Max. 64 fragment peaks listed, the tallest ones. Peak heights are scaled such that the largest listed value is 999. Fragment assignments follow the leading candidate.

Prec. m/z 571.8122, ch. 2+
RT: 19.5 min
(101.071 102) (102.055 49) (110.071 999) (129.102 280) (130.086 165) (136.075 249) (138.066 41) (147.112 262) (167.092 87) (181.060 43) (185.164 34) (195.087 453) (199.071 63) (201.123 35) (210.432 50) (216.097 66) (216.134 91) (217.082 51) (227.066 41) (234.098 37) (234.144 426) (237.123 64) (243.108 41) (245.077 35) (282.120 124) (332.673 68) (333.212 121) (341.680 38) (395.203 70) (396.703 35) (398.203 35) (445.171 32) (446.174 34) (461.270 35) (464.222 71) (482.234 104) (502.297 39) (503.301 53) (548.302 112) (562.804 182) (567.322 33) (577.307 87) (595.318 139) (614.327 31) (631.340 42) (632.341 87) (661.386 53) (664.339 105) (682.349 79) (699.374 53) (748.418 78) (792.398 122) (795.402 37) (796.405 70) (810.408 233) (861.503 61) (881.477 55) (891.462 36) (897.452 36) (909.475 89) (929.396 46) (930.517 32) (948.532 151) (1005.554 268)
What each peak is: 147.112 -> y1+, 234.144 -> y2+, 333.212 -> y3+, 461.270 -> y4+, 548.302 -> y5+, 661.386 -> y6+, 748.418 -> y7+, 861.503 -> y8+, 948.532 -> y9+, 1005.554 -> y10+, 195.087 -> b2+, 282.120 -> b3+, 395.203 -> b4+, 482.234 -> b5+, 595.318 -> b6+, 682.349 -> b7+, 341.680 -> b7++, 810.408 -> b8+, 909.475 -> b9+, 129.102 -> y1-H2O+, 130.086 -> y1-NH3+, 216.134 -> y2-H2O+, 930.517 -> y9-H2O+, 464.222 -> b5-H2O+, 577.307 -> b6-H2O+, 664.339 -> b7-H2O+, 332.673 -> b7-H2O++, 792.398 -> b8-H2O+, 396.703 -> b8-H2O++, 891.462 -> b9-H2O+, 167.092 -> a2+, 567.322 -> a6+, 881.477 -> a9+, 562.804 -> prec-H2O++, 201.123 -> SL internal, 216.097 -> SQ internal, 101.071 -> Imm-Q, 110.071 -> Imm-H
Candidate: HGSLSLSQVSK
Match confidence: high
Could also be: none found
PTMs: none
Calculated monoisotopic mass: 1141.6091 Da
Mass error: +0.6 ppm
Matched intensity: 80%
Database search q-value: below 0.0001
Source protein: Gelsolin-like protein 1 (LOC116300248, A0A6P8IA26)
Location: 283-293
Neutral mass: 1141.610 Da

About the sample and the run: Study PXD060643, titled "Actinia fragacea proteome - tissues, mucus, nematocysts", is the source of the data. Sample organism: Actinia fragacea. Sample details: material: nematocysts; extract: SDT buffer protein extract, trypsin digest. The digesting enzyme was trypsin. Analysis was carried out on Q Exactive HF.